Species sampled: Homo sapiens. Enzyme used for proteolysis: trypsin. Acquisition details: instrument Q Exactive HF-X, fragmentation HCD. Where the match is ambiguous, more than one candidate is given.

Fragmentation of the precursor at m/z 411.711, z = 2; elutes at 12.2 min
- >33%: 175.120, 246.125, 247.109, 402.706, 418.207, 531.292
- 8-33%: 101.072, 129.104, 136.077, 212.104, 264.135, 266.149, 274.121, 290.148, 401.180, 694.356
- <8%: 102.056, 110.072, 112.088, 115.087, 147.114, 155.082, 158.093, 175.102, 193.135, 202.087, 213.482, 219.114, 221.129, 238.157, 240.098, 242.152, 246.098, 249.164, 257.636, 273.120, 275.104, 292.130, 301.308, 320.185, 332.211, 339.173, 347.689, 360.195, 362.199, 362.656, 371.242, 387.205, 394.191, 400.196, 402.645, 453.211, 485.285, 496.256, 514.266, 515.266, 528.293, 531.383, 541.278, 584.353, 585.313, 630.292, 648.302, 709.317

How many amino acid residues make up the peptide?
8 amino acid residues.

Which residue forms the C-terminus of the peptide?
Arginine, R.

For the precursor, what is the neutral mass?
Evaluating 2 × (m/z − 1.00728) gives 821.407 Da.

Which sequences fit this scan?
GAYIGEGR
Match confidence: fairly high, 90%
Also possible: nothing close

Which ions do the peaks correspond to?
m/z 175.12: y1
m/z 418.21: y4
m/z 531.29: y5
m/z 266.15: y5^2
m/z 694.36: y6
m/z 292.13: b3
m/z 648.30: b7
m/z 158.09: y1-NH3
m/z 400.20: y4-H2O
m/z 401.18: y4-NH3
m/z 514.27: y5-NH3
m/z 257.64: y5-NH3^2
m/z 274.12: b3-H2O
m/z 387.21: b4-H2O
m/z 630.29: b7-H2O
m/z 101.07: a2
m/z 264.14: a3
m/z 402.71: parent-H2O^2
m/z 102.06: E immonium
m/z 112.09: R-NH3 immonium
m/z 136.08: Y immonium

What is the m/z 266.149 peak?
The identity of the m/z 266.149 peak is y5^2: the last 5 residues (IGEGR), charge 2+.

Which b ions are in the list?
b3 and b7.

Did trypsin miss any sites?
None present.